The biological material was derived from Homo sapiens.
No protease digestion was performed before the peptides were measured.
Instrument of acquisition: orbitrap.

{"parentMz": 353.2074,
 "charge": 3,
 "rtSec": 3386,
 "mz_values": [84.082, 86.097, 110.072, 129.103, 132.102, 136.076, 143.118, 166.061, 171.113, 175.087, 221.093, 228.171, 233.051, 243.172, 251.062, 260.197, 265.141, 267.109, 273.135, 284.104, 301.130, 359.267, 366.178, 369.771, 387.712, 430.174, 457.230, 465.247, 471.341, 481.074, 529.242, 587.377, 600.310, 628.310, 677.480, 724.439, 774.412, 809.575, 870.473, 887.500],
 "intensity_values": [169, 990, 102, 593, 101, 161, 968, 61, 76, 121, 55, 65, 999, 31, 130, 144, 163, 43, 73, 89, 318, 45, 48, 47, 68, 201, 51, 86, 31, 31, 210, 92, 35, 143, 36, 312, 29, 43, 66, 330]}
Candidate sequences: {"GLYHEVVKL": "confident"}
Molecular formula: C50H80N12O13
Error: +3.4 ppm
Species: Homo sapiens
Measured neutral mass: 1056.600 Da
Order not shown by the fragments: G1-L2, E5-V6
Marked peaks: immonium K-NH3 at 84.082 | immonium L/I at 86.097 | immonium H at 110.072 | y1 at 132.102 | immonium Y at 136.076 | a2 at 143.118 | b2 at 171.113 | internal-VK at 228.171 | y2-NH3 at 243.172 | y2 at 260.197 | internal-HE at 267.109 | internal-YH-CO at 273.135 | internal-YH at 301.130 | y3 at 359.267 | internal-HEV at 366.178 | internal-YHE at 430.174 | internal-HEVV at 465.247 | internal-YHEV at 529.242 | y5 at 587.377 | y6 at 724.439 | y7-NH3 at 870.473 | y7 at 887.500